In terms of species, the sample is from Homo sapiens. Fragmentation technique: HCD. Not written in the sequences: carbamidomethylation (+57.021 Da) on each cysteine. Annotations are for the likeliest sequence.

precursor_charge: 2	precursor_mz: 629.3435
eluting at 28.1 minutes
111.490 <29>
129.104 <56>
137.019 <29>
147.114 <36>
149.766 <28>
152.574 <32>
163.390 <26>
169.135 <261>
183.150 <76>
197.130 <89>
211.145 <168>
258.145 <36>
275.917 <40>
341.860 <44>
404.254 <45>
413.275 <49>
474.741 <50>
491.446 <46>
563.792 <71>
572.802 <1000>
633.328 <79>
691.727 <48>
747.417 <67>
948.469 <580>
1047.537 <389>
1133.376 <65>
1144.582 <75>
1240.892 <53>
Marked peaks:
mz,ion
147.114,y1
404.254,y3
633.328,y5
948.469,y8
474.741,y8++
1047.537,y9
1144.582,y10
572.802,y10++
211.145,b2
129.104,y1-H2O
258.145,y2-H2O
563.792,y10-H2O++
183.150,a2
169.135,internal-PV-CO
197.130,internal-PV
Top candidate: IPVSDINDKEK (prob. 99%)
PTMs: none
Monoisotopic mass: 1256.6612 Da
Precursor mass error: +8.9 ppm
Share of listed intensity explained: 84%
Backbone bonds with an ion: 6 of 10
Taxon: Homo sapiens
Observed mass: 1256.672 Da